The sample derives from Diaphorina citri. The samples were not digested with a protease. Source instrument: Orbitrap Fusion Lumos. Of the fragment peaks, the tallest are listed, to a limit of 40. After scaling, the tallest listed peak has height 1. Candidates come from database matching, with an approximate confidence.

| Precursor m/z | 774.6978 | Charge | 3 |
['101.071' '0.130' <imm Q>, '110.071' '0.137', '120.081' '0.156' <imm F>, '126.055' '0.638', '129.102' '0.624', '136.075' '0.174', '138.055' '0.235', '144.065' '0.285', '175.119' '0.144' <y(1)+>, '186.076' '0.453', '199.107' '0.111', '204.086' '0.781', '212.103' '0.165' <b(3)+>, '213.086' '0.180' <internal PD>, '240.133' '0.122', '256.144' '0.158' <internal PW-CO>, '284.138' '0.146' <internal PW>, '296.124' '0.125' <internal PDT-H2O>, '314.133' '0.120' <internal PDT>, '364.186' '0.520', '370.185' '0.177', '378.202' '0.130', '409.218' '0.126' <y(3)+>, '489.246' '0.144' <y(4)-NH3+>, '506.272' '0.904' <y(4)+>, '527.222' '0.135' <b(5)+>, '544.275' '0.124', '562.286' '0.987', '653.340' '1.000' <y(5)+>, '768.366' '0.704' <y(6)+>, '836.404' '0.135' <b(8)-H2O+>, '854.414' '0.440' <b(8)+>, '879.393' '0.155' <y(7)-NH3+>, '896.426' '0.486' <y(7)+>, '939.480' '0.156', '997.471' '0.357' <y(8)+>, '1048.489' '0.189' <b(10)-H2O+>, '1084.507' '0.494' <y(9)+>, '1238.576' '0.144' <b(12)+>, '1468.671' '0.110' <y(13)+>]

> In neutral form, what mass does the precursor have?
By the relation M = (m/z − 1.00728) × 3, M is 2321.072 Da.

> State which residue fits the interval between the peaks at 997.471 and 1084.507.
The two peaks differ by 87.036; this matches serine (S), residue mass 87.032.

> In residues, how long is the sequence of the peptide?
A total of 21 residues.

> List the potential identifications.
GGPWEQKAPDTASTQDFPSFR
Confidence in the match: 99%
Not ruled out: none close